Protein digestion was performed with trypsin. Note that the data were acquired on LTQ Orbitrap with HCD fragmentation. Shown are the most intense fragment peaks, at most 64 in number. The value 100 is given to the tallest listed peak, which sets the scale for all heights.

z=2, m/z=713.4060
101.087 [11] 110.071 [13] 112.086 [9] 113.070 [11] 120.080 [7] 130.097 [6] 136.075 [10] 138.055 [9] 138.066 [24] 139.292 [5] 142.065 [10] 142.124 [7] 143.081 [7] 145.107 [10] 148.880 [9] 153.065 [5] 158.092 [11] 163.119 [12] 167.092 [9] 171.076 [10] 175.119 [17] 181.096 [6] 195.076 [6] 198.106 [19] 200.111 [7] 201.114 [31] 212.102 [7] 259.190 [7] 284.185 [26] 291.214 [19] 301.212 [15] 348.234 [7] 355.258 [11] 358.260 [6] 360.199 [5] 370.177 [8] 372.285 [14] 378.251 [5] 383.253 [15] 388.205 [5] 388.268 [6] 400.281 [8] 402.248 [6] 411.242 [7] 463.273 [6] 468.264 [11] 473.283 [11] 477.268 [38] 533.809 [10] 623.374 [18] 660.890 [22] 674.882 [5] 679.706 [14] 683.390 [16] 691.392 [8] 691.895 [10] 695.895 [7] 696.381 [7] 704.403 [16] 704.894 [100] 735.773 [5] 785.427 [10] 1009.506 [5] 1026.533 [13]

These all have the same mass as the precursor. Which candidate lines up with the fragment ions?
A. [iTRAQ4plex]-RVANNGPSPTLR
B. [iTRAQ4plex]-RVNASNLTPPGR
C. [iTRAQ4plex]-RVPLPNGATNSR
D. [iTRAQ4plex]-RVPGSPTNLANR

D
Compare the matched b and y ions: 4 for A, 4 for B, 4 for C and 9 for D.

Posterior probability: 99%
What each peak is: 704.894: p-NH3++, 477.268: b(8)++, 623.374: b(5)-H2O+, 175.119: y(1)+, 704.403: p-H2O++, 301.212: b(1)+, 383.253: b(2)-NH3+, 372.285: a(2)+, 1026.533: y(10)+, 473.283: y(4)+, 468.264: b(8)-H2O++, 158.092: y(1)-NH3+, 785.427: y(7)+, 533.809: b(9)++, 112.086: immonium R-NH3, 400.281: b(2)+, 411.242: b(7)-H2O++, 360.199: y(3)+, 1009.506: y(10)-NH3+